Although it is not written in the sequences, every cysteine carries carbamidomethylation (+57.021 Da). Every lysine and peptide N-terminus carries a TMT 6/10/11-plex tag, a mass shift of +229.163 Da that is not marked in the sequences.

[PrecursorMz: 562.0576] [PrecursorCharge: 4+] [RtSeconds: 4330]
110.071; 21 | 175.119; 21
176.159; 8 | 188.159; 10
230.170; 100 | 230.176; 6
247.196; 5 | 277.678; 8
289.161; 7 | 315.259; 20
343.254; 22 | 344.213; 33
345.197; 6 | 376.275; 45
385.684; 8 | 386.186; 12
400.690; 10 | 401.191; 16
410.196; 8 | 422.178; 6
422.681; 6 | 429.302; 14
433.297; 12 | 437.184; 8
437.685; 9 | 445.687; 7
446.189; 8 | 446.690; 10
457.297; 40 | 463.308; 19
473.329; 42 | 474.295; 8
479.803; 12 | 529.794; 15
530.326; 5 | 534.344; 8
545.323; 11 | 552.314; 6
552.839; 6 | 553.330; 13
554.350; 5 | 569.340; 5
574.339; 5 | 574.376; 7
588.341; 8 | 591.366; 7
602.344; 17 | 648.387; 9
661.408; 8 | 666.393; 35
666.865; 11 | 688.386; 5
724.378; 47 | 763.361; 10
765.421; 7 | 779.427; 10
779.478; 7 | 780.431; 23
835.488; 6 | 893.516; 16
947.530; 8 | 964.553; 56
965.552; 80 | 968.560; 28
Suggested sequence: IKEEMNEDHSTPK (very high, 99%)
Modifications: only the fixed ones
Elemental formula: C88[13C]12H164N21[15N]3O31S
Calculated mass: 2244.2029 Da
Explained intensity: 35%
Backbone bonds with an ion: 10 of 12
Protein: Serine/threonine-protein kinase TAO3 (TAOK3, A0A8D0IHQ8)
Location: 582-594
Organism: Sus scrofa
Neutral mass: 2244.201 Da
Order not shown by the fragments: K2-E4
Assigned peaks: y1 at 376.275; y2 at 473.329; y3 at 574.376; y4 at 661.408; b1 at 343.254; b4++ at 479.803; b5++ at 545.323; b6++ at 602.344; b7++ at 666.865; b8++ at 724.378; a1 at 315.259; immonium H at 110.071; whole tag at 230.170

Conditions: Source organism: Sus scrofa domesticus. Experimental condition: material: lung tissue; tmt mix: control and hydrogen sulfide inhalation lung samples; fraction: fraction 4. Digestion protease: trypsin. Instrument: Orbitrap Fusion Lumos; fragmentation: HCD.